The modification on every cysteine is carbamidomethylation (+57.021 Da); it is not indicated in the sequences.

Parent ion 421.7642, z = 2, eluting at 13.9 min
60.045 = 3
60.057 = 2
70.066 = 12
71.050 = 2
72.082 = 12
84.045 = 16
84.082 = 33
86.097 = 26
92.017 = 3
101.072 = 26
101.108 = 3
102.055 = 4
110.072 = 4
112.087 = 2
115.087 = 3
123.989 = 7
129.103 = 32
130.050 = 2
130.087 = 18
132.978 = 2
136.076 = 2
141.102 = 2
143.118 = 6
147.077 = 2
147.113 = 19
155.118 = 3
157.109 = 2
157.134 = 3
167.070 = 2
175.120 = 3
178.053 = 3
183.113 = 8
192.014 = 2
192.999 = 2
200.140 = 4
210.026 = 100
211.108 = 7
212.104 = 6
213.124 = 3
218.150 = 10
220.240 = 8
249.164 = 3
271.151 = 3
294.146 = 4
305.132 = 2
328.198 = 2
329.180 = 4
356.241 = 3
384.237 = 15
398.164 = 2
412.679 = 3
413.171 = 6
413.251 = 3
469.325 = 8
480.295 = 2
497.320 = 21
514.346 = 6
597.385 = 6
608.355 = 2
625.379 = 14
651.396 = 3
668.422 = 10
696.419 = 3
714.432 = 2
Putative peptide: RNLLQAK (confidence 0.98)
Mass error: +0.5 ppm | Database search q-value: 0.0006 | Residues whose order the peaks leave open: R1-N2
Annotation:
84.045 → Imm-Q-NH3
84.082 → Imm-K-NH3
86.097 → Imm-L/I
101.072 → Imm-Q
101.108 → Imm-K
112.087 → Imm-R-NH3
129.103 → y1-H2O
130.087 → y1-NH3
147.113 → y1
200.140 → y2-H2O
218.150 → y2
249.164 → b4²⁺
271.151 → b2
328.198 → y3-H2O
329.180 → y3-NH3
356.241 → a3
384.237 → b3
413.251 → p-NH3²⁺
469.325 → a4
480.295 → b4-NH3
497.320 → b4
597.385 → a5
608.355 → b5-NH3
625.379 → b5
668.422 → a6
696.419 → b6

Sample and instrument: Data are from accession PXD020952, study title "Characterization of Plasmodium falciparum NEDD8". Species sampled: Plasmodium falciparum D10. Experimental condition: strain: D10; material: asexual erythrocytic stage parasites (saponin-isolated); genotype: expressing HA-tagged PfNEDD8; treatment: anti-HA immunoprecipitation; medium: RPMI1640-albumax in human erythrocytes; time: asynchronous culture; extract: anti-HA immunoprecipitate, in-gel trypsin digest. For digestion, trypsin was used. Acquisition details: instrument Q Exactive HF, fragmentation HCD.